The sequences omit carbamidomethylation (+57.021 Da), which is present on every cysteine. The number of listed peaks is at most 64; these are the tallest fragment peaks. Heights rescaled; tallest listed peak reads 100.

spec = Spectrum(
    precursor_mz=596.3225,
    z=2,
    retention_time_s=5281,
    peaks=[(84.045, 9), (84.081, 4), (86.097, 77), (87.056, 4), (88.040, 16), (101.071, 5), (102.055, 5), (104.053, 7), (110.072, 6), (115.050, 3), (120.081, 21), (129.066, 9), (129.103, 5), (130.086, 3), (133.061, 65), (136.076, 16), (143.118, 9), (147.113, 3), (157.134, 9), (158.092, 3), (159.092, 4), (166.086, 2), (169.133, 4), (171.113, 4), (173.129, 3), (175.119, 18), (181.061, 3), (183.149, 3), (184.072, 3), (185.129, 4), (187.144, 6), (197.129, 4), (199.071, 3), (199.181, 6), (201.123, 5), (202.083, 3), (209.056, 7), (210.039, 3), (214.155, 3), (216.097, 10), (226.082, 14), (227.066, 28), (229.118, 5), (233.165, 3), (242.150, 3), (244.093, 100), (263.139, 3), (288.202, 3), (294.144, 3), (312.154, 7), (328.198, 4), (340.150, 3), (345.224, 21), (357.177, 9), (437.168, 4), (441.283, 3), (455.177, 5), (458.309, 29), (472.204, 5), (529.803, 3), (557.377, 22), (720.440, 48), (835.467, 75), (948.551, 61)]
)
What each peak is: 175.119 (y1 +R) | 288.202 (y2 +L) | 345.224 (y3 +G) | 458.309 (y4 +L) | 557.377 (y5 +V) | 720.440 (y6 +Y) | 835.467 (y7 +D) | 948.551 (y8 +L) | 244.093 (b2 +DQ) | 357.177 (b3 +L) | 472.204 (b4 +D) | 158.092 (y1-NH3) | 328.198 (y3-NH3) | 441.283 (y4-NH3) | 529.803 (y9-H2O²⁺) | 226.082 (b2-H2O) | 227.066 (b2-NH3) | 340.150 (b3-NH3) | 455.177 (b4-NH3) | 88.040 (a1) | 216.097 (a2) | 143.118 (int LG-CO) | 171.113 (int LG) | 201.123 (int LD-CO) | 214.155 (int QL-CO) | 229.118 (int LD) | 242.150 (int QL) | 263.139 (int YV) | 84.045 (imm(Q-NH3)) | 86.097 (imm(L/I)) | 101.071 (imm(Q)) | 136.076 (imm(Y))
Assignment: DQLDYVLGLR
Confidence: secure
Matched intensity: 74%
Bonds covered: 8 of 9
Source protein: Ribosomal protein S9 (GL50803_004547, A8BKS8)
Residues: 93-102
Species: Giardia intestinalis
Precursor neutral mass: 1190.630 Da
Residues whose order the peaks leave open: D1-Q2

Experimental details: The sample was sourced from Giardia lamblia ATCC 50803. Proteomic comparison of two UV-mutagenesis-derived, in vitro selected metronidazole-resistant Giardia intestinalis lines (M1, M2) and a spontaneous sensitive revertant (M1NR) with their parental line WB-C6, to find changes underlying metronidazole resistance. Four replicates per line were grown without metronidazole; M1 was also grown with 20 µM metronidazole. Sample conditions: material: trophozoite cells; medium: TYI-S-33; strain: WB-C6; genotype: parental, metronidazole sensitive. Enzyme: trypsin. Setup: Q Exactive Plus, HCD.